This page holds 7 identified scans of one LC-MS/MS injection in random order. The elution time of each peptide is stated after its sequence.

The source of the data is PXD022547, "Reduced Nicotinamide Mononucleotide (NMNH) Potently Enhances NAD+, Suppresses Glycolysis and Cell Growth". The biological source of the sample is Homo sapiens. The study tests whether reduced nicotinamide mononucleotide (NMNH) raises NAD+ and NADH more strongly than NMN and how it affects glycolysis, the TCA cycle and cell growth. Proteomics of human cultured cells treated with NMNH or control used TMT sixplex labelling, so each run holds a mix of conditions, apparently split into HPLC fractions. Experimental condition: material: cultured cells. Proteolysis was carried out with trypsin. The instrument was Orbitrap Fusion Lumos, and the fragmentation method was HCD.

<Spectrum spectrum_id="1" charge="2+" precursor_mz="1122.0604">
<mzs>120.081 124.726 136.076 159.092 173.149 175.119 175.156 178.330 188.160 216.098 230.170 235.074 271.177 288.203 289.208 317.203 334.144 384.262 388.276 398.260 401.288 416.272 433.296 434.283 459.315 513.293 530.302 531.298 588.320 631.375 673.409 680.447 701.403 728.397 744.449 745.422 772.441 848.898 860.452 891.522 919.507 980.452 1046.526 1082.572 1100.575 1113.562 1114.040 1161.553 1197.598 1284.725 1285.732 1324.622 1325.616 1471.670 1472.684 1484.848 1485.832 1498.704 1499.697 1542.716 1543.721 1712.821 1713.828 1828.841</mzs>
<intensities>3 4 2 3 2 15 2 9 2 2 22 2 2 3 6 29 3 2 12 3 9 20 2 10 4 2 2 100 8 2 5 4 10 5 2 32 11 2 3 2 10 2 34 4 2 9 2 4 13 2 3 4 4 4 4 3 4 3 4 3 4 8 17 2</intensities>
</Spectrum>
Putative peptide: (tmt)-SVN(deam)GLAFYDWDNTELIR - 99%
Assigned peaks: imm. F (120.08), imm. Y (136.08), imm. W (159.09), y1 (175.12), internal-NT (216.10), whole tag (230.17), y2-17 (271.18), y2 (288.20), a1 (289.21), b1 (317.20), y3-17 (384.26), a2 (388.28), b2-18 (398.26), y3 (401.29), b2 (416.27), b3-18 (513.29), b3 (531.30), b4 (588.32), y5 (631.38), a5 (673.41), b5 (701.40), y6-17 (728.40), a6 (744.45), y6 (745.42), b6 (772.44), y7 (860.45), b7 (919.51), y8 (1046.53), b8 (1082.57), parent-17^2+ (1113.56), y9 (1161.55), b9 (1197.60), y10 (1324.62), y10 isotope (1325.62), y11 (1471.67), y11 isotope (1472.68), b11 (1498.70), b11 isotope (1499.70), y12 (1542.72), y12 isotope (1543.72), y14 (1712.82)
Eluted at 94.9 min

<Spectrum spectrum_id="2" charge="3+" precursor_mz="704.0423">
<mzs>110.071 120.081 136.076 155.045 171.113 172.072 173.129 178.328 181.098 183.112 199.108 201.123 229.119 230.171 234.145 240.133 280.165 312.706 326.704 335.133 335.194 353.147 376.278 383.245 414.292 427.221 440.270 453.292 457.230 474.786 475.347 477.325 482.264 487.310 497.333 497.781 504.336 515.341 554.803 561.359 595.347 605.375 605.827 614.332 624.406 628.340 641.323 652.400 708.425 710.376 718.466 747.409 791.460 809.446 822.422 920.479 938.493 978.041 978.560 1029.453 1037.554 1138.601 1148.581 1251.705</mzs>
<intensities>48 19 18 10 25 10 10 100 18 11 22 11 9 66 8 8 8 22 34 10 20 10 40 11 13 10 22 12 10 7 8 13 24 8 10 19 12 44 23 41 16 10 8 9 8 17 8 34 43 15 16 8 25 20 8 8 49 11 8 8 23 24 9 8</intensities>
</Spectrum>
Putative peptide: (tmt)-AITHLNN(deam)NFM(ox)FGQK(tmt) - 85% or (tmt)-AITHLN(deam)NNFM(ox)FGQK(tmt) - 10%
Same sequence; the site is what is uncertain.
Assigned peaks for the leading candidate: imm. H (110.07), imm. F (120.08), whole tag (230.17), b4^2+ (326.70), y1 (376.28), b5^2+ (383.25), b2 (414.29), b6^2+ (440.27), y2-17 (487.31), b3-18 (497.33), b7^2+ (497.78), y2 (504.34), b3 (515.34), b8^2+ (554.80), y3 (561.36), a4 (624.41), b9^2+ (628.34), b4 (652.40), y4 (708.43), y5-64 (791.46)
Eluted at 55.6 min

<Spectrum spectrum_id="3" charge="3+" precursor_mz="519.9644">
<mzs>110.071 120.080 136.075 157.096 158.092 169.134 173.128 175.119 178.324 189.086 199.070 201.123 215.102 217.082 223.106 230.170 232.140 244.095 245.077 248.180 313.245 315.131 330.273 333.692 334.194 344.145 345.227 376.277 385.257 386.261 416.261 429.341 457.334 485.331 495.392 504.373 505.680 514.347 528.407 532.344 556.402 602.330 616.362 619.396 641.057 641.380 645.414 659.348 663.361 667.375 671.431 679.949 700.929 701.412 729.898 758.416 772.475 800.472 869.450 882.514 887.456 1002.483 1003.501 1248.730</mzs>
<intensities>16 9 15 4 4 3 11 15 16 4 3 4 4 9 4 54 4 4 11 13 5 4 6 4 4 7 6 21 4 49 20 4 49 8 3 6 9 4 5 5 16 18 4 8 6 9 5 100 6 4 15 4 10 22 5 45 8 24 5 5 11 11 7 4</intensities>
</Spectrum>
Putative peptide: VK(tmt)VDEVGGEALGR - 99%
Assigned peaks: internal-VG (157.10), y1-17 (158.09), y1 (175.12), internal-VD (215.10), internal-DE-28 (217.08), whole tag (230.17), y2 (232.14), internal-GGE (244.10), internal-DE (245.08), internal-GGEA (315.13), internal-VDE (344.15), y3 (345.23), y4 (416.26), a2 (429.34), b2 (457.33), a3 (528.41), b3 (556.40), y6 (602.33), y7 (659.35), b4 (671.43), y8 (758.42), a5 (772.48), b5 (800.47), y9-18 (869.45), b6-17 (882.51), y9 (887.46), y10 (1002.48)
Eluted at 33.2 min

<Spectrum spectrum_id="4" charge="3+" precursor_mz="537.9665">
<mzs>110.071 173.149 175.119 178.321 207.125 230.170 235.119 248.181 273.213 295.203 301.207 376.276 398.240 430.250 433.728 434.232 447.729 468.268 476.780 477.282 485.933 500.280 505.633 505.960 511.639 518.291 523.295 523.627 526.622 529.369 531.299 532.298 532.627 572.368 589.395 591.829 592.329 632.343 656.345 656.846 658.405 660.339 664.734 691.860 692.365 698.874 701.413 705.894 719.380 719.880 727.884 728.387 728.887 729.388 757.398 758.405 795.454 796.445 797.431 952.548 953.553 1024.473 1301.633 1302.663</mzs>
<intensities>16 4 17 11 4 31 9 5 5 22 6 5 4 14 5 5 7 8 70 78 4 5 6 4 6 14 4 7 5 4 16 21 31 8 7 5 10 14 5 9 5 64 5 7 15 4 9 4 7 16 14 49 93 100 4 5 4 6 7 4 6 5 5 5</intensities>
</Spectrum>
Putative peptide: (tmt)-AETEPHEGK(tmt)R - 99%
Assigned peaks: imm. H (110.07), y1 (175.12), whole tag (230.17), a1 (273.21), y3^2+ (295.20), b1 (301.21), b2 (430.25), b6^2+ (447.73), y6-17^2+ (468.27), y6^2+ (476.78), y6^2+ isotope (477.28), b3 (531.30), parent-17^3+ (532.30), parent-17^3+ isotope (532.63), y3-17 (572.37), y3 (589.40), y8^2+ (591.83), a4 (632.34), y9^2+ (656.35), b4 (660.34), y4-17 (701.41), b5 (757.40), y6 (952.55)
Eluted at 17.8 min

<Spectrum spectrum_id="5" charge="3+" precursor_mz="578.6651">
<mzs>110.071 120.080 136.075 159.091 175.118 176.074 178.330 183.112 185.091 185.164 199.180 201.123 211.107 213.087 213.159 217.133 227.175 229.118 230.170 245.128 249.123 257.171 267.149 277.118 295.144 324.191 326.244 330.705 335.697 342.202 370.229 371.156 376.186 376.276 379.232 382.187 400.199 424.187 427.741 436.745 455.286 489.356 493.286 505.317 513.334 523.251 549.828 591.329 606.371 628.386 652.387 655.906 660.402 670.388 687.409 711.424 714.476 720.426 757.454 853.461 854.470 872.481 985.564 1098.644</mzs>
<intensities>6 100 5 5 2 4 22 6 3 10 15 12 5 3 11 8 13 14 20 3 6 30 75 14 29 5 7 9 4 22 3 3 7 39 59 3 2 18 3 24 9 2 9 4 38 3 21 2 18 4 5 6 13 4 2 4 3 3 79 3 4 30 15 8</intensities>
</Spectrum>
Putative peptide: FFEVILIDPFHK(tmt) - 99%
Assigned peaks: imm. H (110.07), imm. F (120.08), internal-DP-28 (185.09), internal-VI-28 (185.16), internal-IL-28 (199.18), internal-EV-28 (201.12), internal-EV-18 (211.11), internal-DP (213.09), internal-VI (213.16), internal-PF-28 (217.13), internal-IL (227.18), internal-EV (229.12), whole tag (230.17), internal-PF (245.13), internal-FE-28 (249.12), y2^2+ (257.17), a2 (267.15), internal-FE (277.12), b2 (295.14), internal-EVI-18 (324.19), internal-VIL (326.24), y3^2+ (330.71), internal-EVI (342.20), internal-FEV (376.19), y1 (376.28), y4^2+ (379.23), internal-PFH (382.19), b3 (424.19), y5-18^2+ (427.74), y5^2+ (436.75), internal-EVIL (455.29), y6^2+ (493.29), y2 (513.33), b4 (523.25), y7^2+ (549.83), y8^2+ (606.37), y9^2+ (655.91), y3 (660.40), y10-18^2+ (711.42), y10^2+ (720.43), y4 (757.45), y5-18 (854.47), y5 (872.48), y6 (985.56), y7 (1098.64)
Eluted at 92.0 min

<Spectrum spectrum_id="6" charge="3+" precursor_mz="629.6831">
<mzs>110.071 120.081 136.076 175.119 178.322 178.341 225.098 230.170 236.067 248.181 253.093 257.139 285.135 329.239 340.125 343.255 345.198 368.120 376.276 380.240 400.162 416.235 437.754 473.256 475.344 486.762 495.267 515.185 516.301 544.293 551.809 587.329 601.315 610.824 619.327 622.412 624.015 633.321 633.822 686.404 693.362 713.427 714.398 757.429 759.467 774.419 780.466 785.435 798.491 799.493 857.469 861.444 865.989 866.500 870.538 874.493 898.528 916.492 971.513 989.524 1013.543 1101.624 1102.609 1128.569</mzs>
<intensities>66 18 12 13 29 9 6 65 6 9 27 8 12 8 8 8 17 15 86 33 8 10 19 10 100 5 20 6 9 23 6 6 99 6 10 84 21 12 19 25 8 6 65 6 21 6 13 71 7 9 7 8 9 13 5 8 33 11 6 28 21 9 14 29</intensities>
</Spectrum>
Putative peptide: (tmt)-N(deam)QQIARPSQEEK(tmt) - 90%
Assigned peaks: whole tag (230.17), b1 (345.20), y1 (376.28), b2 (473.26), y7^2+ (551.81), y8^2+ (587.33), b3 (601.32), parent-17^3+ (624.02), a4 (686.40), b4 (714.40), b5 (785.44), y7 (1102.61)
Eluted at 59.7 min

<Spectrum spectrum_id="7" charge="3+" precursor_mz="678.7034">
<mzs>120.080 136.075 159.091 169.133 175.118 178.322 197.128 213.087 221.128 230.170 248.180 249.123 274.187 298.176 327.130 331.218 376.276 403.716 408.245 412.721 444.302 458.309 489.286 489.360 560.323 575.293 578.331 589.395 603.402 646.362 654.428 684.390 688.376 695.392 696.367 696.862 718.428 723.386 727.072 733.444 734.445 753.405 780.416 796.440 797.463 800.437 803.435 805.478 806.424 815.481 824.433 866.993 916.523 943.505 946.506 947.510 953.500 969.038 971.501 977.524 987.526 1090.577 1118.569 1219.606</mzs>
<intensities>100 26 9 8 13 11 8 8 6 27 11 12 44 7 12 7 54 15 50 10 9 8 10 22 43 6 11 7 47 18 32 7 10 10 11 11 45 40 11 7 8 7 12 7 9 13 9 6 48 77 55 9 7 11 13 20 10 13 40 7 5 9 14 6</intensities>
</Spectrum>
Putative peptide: (tmt)-TGTAYTFFTPN(deam)NIK(tmt) - 98%
Assigned peaks: imm. F (120.08), imm. Y (136.08), internal-PN(deam) (213.09), internal-TF-28 (221.13), whole tag (230.17), internal-TF (249.12), internal-PN(deam)N (327.13), b1 (331.22), y1 (376.28), y5^2+ (408.25), b3 (489.29), y2 (489.36), b4 (560.32), y3 (603.40), a5 (695.39), y4 (718.43), b5 (723.39), a6 (796.44), b6-18 (806.42), y5 (815.48), b6 (824.43), y6 (916.52), a7 (943.51), b7 (971.50), a8 (1090.58), b8 (1118.57), b9 (1219.61)
Eluted at 73.3 min